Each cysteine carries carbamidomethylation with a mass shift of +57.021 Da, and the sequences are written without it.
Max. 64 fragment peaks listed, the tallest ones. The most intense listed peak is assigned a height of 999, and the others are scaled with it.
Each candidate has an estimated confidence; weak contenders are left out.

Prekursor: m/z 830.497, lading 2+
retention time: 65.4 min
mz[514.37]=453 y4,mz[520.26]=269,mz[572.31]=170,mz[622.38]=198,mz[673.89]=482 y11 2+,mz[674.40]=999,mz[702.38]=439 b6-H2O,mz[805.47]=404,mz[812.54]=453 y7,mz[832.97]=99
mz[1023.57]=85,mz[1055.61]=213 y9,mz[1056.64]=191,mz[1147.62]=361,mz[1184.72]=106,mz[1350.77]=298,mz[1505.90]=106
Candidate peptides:
  SIIYKDQGQILLLR	probable
Molecular formula: C76H130N20O21; Matched intensity: 38%; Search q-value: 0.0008; Measured neutral mass: 1658.979 Da; Residues the ladder does not order: S1-I3, Y4-K5, D6-Q7, G8-I10, L11-R14

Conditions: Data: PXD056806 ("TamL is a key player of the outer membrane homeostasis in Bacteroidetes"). This one is from Flavobacterium johnsoniae. The sample: medium: CYE medium. The protein sample was treated with trypsin for digestion. What were the spectra measured on? timsTOF Pro.